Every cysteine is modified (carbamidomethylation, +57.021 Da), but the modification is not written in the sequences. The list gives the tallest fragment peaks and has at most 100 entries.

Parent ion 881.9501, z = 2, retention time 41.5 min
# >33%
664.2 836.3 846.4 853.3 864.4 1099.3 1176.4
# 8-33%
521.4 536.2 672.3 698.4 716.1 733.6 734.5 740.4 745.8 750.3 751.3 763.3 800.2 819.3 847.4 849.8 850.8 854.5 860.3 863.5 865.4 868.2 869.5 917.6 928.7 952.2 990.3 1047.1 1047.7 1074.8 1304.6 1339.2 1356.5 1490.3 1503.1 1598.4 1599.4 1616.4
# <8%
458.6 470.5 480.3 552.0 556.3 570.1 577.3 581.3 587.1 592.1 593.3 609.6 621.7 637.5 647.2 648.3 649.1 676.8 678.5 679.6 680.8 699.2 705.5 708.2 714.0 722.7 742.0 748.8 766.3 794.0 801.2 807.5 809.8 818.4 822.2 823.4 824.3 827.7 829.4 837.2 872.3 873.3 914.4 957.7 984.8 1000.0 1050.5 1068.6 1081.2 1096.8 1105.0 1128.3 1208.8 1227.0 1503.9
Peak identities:
m/z 536.2: y4
m/z 664.2: y5 +Q
m/z 763.3: y6 +V
m/z 990.3: y8 +IN
m/z 1047.1: y9 +G
m/z 1176.4: y10 +E
m/z 1304.6: y11 +Q
m/z 745.8: y12^2 +W
m/z 809.8: y13^2 +Q
m/z 853.3: y14^2 +S
m/z 587.1: b5
m/z 716.1: b6 +E
m/z 1099.3: b10
m/z 1356.5: b12 +QE
m/z 1616.4: b14 +FI
m/z 647.2: y5-NH3
m/z 860.3: y7-NH3
m/z 570.1: b5-NH3
m/z 868.2: b8-H2O
m/z 1081.2: b10-H2O
m/z 1598.4: b14-H2O
m/z 1599.4: b14-H2O 13C
Proposed peptide: GSQWQEGINVQEFIK, confident, 99%
PTMs: none; Intensity explained: 37%; Bonds covered: 12 of 14; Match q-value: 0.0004; Protein match: Formate acetyltransferase (C8U37_10680, A0A2T5IM95); Position in protein: 10-24; Neutral mass: 1761.886 Da

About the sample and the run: The biological material was derived from Trichococcus patagoniensis. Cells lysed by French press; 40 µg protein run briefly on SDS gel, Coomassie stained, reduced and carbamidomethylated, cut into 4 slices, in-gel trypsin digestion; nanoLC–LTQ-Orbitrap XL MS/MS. Sample details: strain: DSM 18806T; material: cells; treatment: growth at 0 °C; extract: French press lysate, in-gel tryptic digest; fraction: gel slice b. Proteins were cut into peptides with trypsin. The fragments were produced by CID. Fragment m/z values are accurate only to about 0.5.